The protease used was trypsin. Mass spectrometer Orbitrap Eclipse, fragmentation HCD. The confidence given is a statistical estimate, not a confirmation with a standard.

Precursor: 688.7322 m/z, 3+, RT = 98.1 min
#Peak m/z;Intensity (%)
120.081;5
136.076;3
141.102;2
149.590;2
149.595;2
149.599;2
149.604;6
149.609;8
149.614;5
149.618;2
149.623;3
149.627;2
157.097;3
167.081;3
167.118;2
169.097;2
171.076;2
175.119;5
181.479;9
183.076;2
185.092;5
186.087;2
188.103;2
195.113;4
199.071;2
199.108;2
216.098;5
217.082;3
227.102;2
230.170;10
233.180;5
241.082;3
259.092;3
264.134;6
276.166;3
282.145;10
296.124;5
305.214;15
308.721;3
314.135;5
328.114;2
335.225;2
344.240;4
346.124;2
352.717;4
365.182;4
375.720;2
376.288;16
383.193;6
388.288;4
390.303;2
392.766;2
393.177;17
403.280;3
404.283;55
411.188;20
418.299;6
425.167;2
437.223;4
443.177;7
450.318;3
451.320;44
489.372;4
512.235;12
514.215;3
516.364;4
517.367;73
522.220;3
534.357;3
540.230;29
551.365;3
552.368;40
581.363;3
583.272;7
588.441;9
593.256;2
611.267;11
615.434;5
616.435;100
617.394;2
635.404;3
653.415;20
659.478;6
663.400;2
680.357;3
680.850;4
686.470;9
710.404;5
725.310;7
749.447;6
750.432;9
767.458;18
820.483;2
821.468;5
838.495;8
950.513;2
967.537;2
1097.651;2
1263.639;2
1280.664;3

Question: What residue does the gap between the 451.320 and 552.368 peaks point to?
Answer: The residue matching the gap of 101.048 is threonine (T), residue mass 101.048.

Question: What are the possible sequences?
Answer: [+304.2071]-VLVAPPSEEANTTK[+304.2071] (99%)

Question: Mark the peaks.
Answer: 141.10 (int AP-CO); 157.10 (int PS-CO); 167.08 (int PS-H2O); 167.12 (int PP-CO); 169.10 (int AP); 185.09 (int PS); 186.09 (int AN); 188.10 (int NT-CO); 195.11 (int PP); 199.07 (int SE-H2O); 216.10 (int NT); 217.08 (int SE); 241.08 (int EE-H2O); 259.09 (int EE); 264.13 (int PPS-H2O); 282.15 (int PPS); 296.12 (int PSE-H2O); 305.21 (whole tag); 314.14 (int PSE); 328.11 (int SEE-H2O); 346.12 (int SEE); 375.72 (y(4)-NH3^2); 376.29 (a(1)); 404.28 (b(1)); 411.19 (int PPSE); 443.18 (int PSEE); 451.32 (y(1)); 489.37 (a(2)); 514.22 (int PSEEA); 517.37 (b(2)); 534.36 (y(2)-H2O); 540.23 (int PPSEE); 552.37 (y(2)); 588.44 (a(3)); 611.27 (int PPSEEA); 616.44 (b(3)); 635.40 (y(3)-H2O); 653.42 (y(3)); 680.36 (y(10)-H2O^2); 680.85 (y(10)-NH3^2); 749.45 (y(4)-H2O); 750.43 (y(4)-NH3); 767.46 (y(4)); 820.48 (y(5)-H2O); 821.47 (y(5)-NH3); 838.50 (y(5)); 950.51 (y(6)-NH3); 967.54 (y(6)); 1097.65 (b(8)); 1263.64 (y(9)-NH3); 1280.66 (y(9))

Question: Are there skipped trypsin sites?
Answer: Missed sites: 0.

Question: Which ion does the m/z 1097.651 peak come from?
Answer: The ion b(8) accounts for m/z 1097.651: the first 8 residues (VLVAPPSE), charge 1+.